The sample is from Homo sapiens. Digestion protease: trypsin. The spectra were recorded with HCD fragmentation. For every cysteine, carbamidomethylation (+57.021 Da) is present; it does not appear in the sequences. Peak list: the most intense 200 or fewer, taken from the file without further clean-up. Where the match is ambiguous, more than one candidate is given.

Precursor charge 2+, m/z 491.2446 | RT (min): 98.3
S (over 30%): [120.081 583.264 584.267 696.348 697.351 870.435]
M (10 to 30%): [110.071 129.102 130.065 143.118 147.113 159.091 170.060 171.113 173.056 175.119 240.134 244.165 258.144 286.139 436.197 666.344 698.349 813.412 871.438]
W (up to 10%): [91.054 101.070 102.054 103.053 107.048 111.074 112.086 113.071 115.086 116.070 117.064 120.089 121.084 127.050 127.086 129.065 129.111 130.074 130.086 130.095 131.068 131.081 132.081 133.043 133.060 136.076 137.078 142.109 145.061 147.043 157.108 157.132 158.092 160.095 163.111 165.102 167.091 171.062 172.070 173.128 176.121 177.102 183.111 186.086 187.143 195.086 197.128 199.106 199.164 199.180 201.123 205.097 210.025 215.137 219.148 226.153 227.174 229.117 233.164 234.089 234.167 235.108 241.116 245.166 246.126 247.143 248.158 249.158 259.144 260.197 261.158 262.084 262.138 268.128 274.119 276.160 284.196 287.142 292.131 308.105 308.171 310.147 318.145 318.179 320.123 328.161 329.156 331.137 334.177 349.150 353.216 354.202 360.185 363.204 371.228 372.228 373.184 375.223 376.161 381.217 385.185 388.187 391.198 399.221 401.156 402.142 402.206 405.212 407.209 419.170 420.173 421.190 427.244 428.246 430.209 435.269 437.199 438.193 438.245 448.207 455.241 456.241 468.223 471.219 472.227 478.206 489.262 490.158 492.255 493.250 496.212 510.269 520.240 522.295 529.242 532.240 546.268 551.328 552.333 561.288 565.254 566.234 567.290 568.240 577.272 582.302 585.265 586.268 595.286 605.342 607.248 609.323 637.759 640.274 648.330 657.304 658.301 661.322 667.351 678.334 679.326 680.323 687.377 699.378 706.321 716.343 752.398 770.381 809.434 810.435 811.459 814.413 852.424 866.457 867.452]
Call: N[Deamidated]GILFCTR 0.99
PTMs: deamidation on N1
Formula: C42H68N12O13S
Calculated monoisotopic mass: 980.4750 Da
Precursor mass error: -0.3 ppm
Stretches of unproven order: none
Annotated peaks:
112.086 → imm. R-NH3
120.081 → imm. F
121.084 → imm. F M+1
133.043 → imm. C(cam)
143.118 → int. GI-CO
145.061 → a2
157.108 → y1-H2O
158.092 → y1-NH3
171.113 → int. GI
173.056 → b2
175.119 → y1
176.121 → y1 M+1
199.180 → int. IL-CO
227.174 → int. IL
233.164 → int. LF-CO
234.089 → int. CT-CO
234.167 → int. LF-CO M+1
258.144 → a3
261.158 → int. LF
262.084 → int. CT
268.128 → b3-H2O
284.196 → int. GIL
286.139 → b3
287.142 → b3 M+1
308.105 → int. FC
371.228 → a4
372.228 → a4 M+1
381.217 → b4-H2O
399.221 → b4
419.170 → y3-NH3
420.173 → y3-NH3 M+1
421.190 → int. LFC
436.197 → y3
437.199 → y3 M+1
565.254 → y4-H2O
566.234 → y4-NH3
583.264 → y4
584.267 → y4 M+1
585.265 → y4 M+2
586.268 → y4 M+3
678.334 → y5-H2O
679.326 → y5-NH3
680.323 → y5-NH3 M+1
696.348 → y5
697.351 → y5 M+1
698.349 → y5 M+2
706.321 → b6
809.434 → y6
810.435 → y6 M+1
866.457 → y7
Further peaks fit a co-eluting peptide: WPTSGQLFLGHPK (3+, m/z 489.93): y1 147.113, y2 244.165, b3 385.185, y4 438.245, b5 529.242, y5 551.328, b7 770.381